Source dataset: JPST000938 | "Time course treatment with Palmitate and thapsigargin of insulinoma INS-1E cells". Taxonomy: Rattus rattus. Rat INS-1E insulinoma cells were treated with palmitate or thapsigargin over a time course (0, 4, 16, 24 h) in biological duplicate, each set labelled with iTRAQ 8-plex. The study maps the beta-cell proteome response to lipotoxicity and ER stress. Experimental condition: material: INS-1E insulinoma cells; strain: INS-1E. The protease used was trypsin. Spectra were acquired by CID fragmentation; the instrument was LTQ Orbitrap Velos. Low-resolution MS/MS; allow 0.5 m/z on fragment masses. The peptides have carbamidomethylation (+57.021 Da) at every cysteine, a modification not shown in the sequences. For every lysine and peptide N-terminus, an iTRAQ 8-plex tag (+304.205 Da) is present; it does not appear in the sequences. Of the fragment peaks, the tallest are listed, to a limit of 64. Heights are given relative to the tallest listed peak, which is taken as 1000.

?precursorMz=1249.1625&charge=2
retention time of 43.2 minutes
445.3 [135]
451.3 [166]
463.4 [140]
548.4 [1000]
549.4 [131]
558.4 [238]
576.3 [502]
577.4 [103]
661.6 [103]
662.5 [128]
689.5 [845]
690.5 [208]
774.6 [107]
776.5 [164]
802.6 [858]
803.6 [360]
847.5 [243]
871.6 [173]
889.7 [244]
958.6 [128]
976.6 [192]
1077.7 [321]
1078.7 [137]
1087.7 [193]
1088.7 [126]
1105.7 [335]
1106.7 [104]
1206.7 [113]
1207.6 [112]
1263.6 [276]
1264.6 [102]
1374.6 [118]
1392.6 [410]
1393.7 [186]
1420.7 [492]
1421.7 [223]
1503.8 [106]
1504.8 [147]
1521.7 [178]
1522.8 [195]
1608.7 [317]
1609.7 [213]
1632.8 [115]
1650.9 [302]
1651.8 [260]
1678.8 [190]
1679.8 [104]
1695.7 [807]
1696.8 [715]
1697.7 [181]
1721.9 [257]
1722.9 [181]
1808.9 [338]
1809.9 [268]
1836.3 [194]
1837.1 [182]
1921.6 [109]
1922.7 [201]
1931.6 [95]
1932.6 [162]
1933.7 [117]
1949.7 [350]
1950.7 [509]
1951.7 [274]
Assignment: GTILISSEEGETEANNPK
Probability correct: 0.99
Mods: only the fixed ones
Chemical formula: C92[13C]14H177N27[15N]2O39
Matched intensity: 82%
Cleavages seen: 13 of 17
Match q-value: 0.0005
Measured neutral mass: 2496.310 Da
Assignments:
445.3 [135] b2-H2O
451.3 [166] y1
463.4 [140] b2
548.4 [1000] y2 or a3
549.4 [131] none
558.4 [238] b3-H2O
576.3 [502] b3
577.4 [103] b3 13C
661.6 [103] a4
662.5 [128] y3
689.5 [845] b4
690.5 [208] b4 13C
774.6 [107] a5
776.5 [164] y4
802.6 [858] b5
803.6 [360] b5 13C
847.5 [243] y5
871.6 [173] b6-H2O
889.7 [244] b6
958.6 [128] b7-H2O or y6-H2O
976.6 [192] b7 or y6
1077.7 [321] y7
1078.7 [137] y7 13C
1087.7 [193] b8-H2O
1088.7 [126] b8-H2O 13C
1105.7 [335] b8
1106.7 [104] b8 13C
1206.7 [113] y8
1207.6 [112] none
1263.6 [276] y9
1264.6 [102] y9 13C
1374.6 [118] y10-H2O
1392.6 [410] y10
1393.7 [186] y10 13C
1420.7 [492] b11
1421.7 [223] b11 13C
1503.8 [106] b12-H2O or y11-H2O
1504.8 [147] none
1521.7 [178] y11 or b12
1522.8 [195] none
1608.7 [317] y12
1609.7 [213] y12 13C
1632.8 [115] b13-H2O
1650.9 [302] b13
1651.8 [260] b13 13C
1678.8 [190] y13-NH3
1679.8 [104] y13-NH3 13C
1695.7 [807] y13
1696.8 [715] y13 13C
1697.7 [181] none
1721.9 [257] b14
1722.9 [181] b14 13C
1808.9 [338] y14
1809.9 [268] y14 13C
1836.3 [194] none
1837.1 [182] none
1921.6 [109] none
1922.7 [201] none
1931.6 [95] none
1932.6 [162] none
1933.7 [117] none
1949.7 [350] none
1950.7 [509] none
1951.7 [274] none